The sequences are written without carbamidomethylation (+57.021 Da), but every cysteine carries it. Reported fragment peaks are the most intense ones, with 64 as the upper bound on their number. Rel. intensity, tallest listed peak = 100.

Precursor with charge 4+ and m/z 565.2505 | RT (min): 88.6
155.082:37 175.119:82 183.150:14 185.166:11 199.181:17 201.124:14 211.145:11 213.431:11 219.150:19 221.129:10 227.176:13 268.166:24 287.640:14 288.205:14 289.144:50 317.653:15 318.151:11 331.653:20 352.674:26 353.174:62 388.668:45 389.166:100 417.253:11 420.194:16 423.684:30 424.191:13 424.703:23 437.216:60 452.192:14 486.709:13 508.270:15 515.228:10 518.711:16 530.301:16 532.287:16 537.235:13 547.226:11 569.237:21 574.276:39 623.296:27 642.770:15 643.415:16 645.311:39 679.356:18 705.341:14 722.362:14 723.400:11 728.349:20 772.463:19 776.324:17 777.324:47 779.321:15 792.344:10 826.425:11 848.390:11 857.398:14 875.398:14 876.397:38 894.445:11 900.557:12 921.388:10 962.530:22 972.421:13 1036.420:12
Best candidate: GPLLVQDVVFTDEM[Oxidation]AHFDR with an iron(III) ion in place of three protons (+52.911 Da) (unlocalised)
Match confidence: good, 90%
Precursor neutral mass: 2256.973 Da
Peak assignments: y1+ = 175.119 | y3+ = 437.216 | y5+ = 645.311 | y4+ = 574.276 | b2+ = 155.082 | b3+ = 268.166 | y9++ = 569.237 | y6-CH4SO+ = 728.349 | b7+ = 776.324 | y3-NH3+ = 420.194 | y8++ = 518.711 | y10++ = 642.770 | y7-H2O++ = 452.192 | y4++ = 287.640 | y7-CH4SO+ = 857.398 | y9-CH4SO++ = 537.235 | y8-CH4SO+ = 972.421 | y8+ = 1036.420 | y6+ = 792.344 | y7+ = 921.388

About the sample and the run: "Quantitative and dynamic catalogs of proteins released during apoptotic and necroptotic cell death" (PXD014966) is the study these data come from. The analysed material came from Homo sapiens. Proteins were digested with trypsin. Tandem mass spectra were obtained by HCD.